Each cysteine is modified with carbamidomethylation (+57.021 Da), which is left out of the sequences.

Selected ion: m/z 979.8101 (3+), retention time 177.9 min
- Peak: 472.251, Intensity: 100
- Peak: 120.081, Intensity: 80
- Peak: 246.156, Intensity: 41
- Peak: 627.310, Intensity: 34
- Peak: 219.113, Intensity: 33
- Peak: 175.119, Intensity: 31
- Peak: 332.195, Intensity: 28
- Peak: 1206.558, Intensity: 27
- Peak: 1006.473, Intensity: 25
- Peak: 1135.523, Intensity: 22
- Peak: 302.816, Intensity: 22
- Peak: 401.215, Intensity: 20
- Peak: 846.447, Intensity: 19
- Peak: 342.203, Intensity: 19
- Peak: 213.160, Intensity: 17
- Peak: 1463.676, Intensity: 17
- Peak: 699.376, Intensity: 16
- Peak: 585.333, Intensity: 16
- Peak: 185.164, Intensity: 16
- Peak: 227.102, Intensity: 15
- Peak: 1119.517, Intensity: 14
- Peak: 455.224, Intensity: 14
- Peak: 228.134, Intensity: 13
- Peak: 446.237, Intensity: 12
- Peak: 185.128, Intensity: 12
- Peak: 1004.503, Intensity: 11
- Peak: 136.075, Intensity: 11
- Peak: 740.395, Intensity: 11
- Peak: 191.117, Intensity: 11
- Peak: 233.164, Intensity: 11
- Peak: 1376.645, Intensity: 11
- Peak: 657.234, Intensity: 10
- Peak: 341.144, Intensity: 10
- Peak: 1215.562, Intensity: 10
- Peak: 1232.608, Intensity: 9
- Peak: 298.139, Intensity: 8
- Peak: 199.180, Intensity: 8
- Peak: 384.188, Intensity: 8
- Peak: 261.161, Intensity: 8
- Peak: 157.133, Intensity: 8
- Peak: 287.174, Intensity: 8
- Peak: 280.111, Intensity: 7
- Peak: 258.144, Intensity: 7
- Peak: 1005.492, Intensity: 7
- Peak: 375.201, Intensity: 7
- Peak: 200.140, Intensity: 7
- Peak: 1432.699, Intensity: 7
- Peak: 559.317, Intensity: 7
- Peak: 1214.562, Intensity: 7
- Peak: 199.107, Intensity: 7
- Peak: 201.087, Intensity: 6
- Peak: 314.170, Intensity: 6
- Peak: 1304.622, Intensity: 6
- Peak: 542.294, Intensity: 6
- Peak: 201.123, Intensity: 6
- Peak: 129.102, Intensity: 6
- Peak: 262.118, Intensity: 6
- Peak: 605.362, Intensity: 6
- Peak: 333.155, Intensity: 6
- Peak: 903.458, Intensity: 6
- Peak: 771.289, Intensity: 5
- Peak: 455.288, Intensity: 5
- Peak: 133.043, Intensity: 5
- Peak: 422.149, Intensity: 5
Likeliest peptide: FAIINPENGEEFLSGLAECFNLPEAR - firm
Modifications: only the fixed ones
Molecular formula: C131H197N33O42S
Calculated monoisotopic mass: 2936.4015 Da
Precursor mass error: +2.4 ppm
Backbone bonds with an ion: 16 of 25
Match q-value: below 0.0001
Organism: Proteus mirabilis
Measured neutral mass: 2936.408 Da
Residues the ladder does not order: F1-A2, I4-N5, P6-E11, F12-L13, G15-L16
Fragment matches: 120.081 immonium F, 133.043 immonium C(cam), 157.133 internal AI-CO, 175.119 y1, 185.128 internal AI, 191.117 a2, 199.107 internal PE-CO, 200.140 internal IN-CO, 201.087 internal AE, 201.123 internal LS, 219.113 b2, 227.102 internal PE, 228.134 internal IN, 233.164 internal FL-CO, 246.156 y2, 258.144 internal LSG, 261.161 internal FL, 262.118 internal FN, 298.139 internal PEA, 314.170 internal LAE, 332.195 b3, 341.144 internal NPE, 375.201 y3, 422.149 internal CFN, 455.224 y4-NH3, 472.251 y4, 542.294 b5-NH3, 559.317 b5, 585.333 y5, 699.376 y6, 846.447 y7, 1006.473 y8, 1135.523 y9, 1206.558 y10, 1214.562 b11, 1215.562 b11 13C, 1376.645 y12, 1463.676 y13
Probable second peptide in the scan: IVELAEALDTYIPEPER (2+, m/z 979.51): 213.160 b2, 342.203 b3, 401.215 y3, 455.288 b4, 627.310 y5, 740.395 y6, 903.458 y7, 1004.503 y8, 1232.608 y10, 1432.699 y12

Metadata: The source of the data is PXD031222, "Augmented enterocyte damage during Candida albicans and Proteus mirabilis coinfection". The study covers Candida albicans and Proteus mirabilis HI4320. Sample details: strain: HI4320; medium: KBM cell culture medium; treatment: none (unconditioned medium); time: 5 h. The proteins underwent trypsin digestion. Spectra from Q Exactive HF.